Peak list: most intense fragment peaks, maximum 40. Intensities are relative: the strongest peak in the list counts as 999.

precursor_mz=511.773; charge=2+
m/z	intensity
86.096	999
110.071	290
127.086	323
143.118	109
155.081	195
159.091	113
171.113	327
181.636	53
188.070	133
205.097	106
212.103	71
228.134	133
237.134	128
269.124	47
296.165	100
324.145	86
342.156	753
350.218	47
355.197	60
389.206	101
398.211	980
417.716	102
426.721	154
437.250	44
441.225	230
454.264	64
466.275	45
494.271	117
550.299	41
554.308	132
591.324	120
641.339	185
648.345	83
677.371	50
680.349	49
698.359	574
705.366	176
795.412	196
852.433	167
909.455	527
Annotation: 86.096 = immonium L/I, 110.071 = immonium H, 127.086 = int(GP-CO), 143.118 = a2, 155.081 = int(GP), 159.091 = immonium W, 171.113 = b2, 205.097 = y1, 212.103 = int(GGP), 228.134 = b3, 237.134 = int(VH), 269.124 = int(GGPG), 324.145 = y2-H2O, 342.156 = y2, 350.218 = int(IVH), 355.197 = int(PGSI), 389.206 = y7-H2O^2+, 398.211 = y7^2+, 417.716 = y8-H2O^2+, 426.721 = y8^2+, 437.250 = int(SIVH), 441.225 = y3, 454.264 = int(PGSIV), 554.308 = y4, 591.324 = int(PGSIVH), 641.339 = y5, 680.349 = y6-H2O, 698.359 = y6, 795.412 = y7, 852.433 = y8, 909.455 = y9
Rank 1: LGGPGSIVHW
ID confidence: confident
Elemental formula: C48H71N13O12
Calculated monoisotopic mass: 1021.5345 Da
Intensity explained: 90%
Backbone bonds with an ion: 9 of 9
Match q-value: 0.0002
Peptide ends: one end was not made by the enzyme
Order not fixed by the main ion series: none

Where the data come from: Sampled organism(s): Arabidopsis thaliana. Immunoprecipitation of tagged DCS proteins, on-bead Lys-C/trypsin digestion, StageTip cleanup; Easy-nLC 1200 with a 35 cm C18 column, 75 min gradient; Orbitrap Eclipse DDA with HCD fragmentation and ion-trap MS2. The sample: genotype: DCS2 overexpression (YFP tag); treatment: immunoprecipitation bait DCS2 (YFP tag). The protease used was trypsin. Fragmentation | HCD.